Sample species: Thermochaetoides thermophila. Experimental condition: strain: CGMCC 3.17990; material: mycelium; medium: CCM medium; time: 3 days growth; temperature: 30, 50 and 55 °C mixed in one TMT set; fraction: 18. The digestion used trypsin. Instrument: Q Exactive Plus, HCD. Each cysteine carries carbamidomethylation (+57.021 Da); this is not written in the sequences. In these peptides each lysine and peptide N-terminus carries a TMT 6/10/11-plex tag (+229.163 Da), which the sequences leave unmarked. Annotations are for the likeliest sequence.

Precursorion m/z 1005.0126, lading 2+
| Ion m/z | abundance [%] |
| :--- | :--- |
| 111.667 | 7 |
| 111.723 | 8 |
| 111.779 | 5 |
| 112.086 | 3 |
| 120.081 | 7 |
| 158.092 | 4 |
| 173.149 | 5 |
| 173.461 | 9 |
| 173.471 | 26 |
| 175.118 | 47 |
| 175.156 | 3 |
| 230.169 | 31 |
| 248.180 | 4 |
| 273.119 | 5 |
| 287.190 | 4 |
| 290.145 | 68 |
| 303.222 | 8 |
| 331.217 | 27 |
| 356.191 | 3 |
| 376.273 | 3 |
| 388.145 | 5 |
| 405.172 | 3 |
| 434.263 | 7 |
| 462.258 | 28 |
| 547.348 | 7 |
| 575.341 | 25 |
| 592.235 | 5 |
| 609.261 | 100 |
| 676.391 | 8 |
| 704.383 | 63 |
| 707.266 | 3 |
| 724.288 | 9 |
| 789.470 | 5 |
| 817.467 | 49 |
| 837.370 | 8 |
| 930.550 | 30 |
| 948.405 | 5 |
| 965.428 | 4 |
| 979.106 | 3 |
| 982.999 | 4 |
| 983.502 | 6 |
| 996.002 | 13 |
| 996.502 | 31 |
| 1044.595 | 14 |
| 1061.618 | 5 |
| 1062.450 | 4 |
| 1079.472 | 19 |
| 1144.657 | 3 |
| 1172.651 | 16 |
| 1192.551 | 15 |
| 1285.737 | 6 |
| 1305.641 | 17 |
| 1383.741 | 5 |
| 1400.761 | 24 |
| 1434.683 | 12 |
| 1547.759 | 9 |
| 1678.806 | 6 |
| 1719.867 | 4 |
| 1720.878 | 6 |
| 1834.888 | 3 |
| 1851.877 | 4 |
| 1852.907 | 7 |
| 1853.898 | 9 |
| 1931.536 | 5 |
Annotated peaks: y1 175.12, y2 290.15, y3 405.17, y5 609.26, y6 724.29, y7 837.37, y8 965.43, y9 1079.47, y10 1192.55, y11 1305.64, y12 1434.68, y13 1547.76, y14 1678.81, b1 331.22, b2 462.26, b3 575.34, b4 704.38, b5 817.47, b6 930.55, b7 1044.60, b8 1172.65, b9 1285.74, b10 1400.76, b13 1719.87, b14 1834.89, y1-NH3 158.09, y2-NH3 273.12, y3-NH3 388.15, y5-NH3 592.24, y6-NH3 707.27, y8-NH3 948.41, y9-NH3 1062.45, b10-NH3 1383.74, a1 303.22, a2 434.26, a3 547.35, a4 676.39, a5 789.47, a8 1144.66, precursor-H2O 2+ 996.00, precursor-NH3 2+ 996.50, internal-LNQ 356.19, Imm-R-NH3 112.09, Imm-F 120.08, intact tag 230.17, b13 13C 1720.88
Top hit: TMLELLNQLDGFDDR
P(correct): 99%
Formula: C84[13C]4H142N21[15N]O29S
Theoretical neutral mass: 2008.0138 Da
Precursor mass error: -1.6 ppm
Backbone bonds with an ion: 13 of 14
From protein: 26S proteasome regulatory subunit 4 homolog (CTHT_0068820, G0SH60)
Location: 327-341
Protein's organism: Chaetomium thermophilum
Neutral mass: 2008.011 Da
Order taken from the database: G11-F12